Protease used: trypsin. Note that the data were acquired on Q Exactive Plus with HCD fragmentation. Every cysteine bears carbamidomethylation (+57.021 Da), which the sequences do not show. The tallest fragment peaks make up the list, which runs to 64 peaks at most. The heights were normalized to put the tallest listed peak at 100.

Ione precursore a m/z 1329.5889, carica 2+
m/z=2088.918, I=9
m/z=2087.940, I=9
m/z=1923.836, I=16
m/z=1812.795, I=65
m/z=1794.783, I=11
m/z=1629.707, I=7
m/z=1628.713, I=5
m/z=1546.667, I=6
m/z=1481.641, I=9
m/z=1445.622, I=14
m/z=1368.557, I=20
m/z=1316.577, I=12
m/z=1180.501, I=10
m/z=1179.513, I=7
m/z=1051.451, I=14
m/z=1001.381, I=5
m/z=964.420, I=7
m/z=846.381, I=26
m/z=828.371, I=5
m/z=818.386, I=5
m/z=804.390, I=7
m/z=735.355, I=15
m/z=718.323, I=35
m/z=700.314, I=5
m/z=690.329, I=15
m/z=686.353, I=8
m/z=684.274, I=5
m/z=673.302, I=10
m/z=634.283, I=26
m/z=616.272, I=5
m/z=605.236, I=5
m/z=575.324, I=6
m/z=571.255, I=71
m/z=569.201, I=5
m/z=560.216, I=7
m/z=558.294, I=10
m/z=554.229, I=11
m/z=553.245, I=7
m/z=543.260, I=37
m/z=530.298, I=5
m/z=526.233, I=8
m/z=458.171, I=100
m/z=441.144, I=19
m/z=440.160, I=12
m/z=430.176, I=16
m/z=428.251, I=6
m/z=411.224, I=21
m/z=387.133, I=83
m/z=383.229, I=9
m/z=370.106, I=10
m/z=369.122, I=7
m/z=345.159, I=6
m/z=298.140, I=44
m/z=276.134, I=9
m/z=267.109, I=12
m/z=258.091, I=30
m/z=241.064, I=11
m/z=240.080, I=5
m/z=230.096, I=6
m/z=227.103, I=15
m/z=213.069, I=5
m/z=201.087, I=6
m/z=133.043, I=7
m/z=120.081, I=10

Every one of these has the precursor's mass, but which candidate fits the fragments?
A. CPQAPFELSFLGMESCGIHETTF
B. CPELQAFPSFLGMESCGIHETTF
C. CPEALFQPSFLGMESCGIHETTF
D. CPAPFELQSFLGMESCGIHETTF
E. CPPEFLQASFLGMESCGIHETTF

Option C.

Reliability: 99%
Ions assigned: immonium F = 120.081, a1 = 133.043, int(EA) = 201.087, int(PE) = 227.103, a2 = 230.096, b2-H2O = 240.080, b2 = 258.091, int(HE) = 267.109, int(FQ) = 276.134, int(PEA) = 298.140, b3-H2O = 369.122, b3 = 387.133, int(PEAL) = 411.224, a4 = 430.176, b4-H2O = 440.160, b4 = 458.171, a5 = 543.260, b5-H2O = 553.245, int(PEALF) = 558.294, b5 = 571.255, y5-H2O = 616.272, y5 = 634.283, int(PEALFQ) = 686.353, a6 = 690.329, b6-H2O = 700.314, b6 = 718.323, y7 = 804.390, a7 = 818.386, b7-H2O = 828.371, b7 = 846.381, y8 = 964.420, y9 = 1051.451, y10 = 1180.501, y12 = 1368.557, y13 = 1481.641, y14 = 1628.713, y14 13C = 1629.707, y16-H2O = 1794.783, y16 = 1812.795, y17-NH3 = 1923.836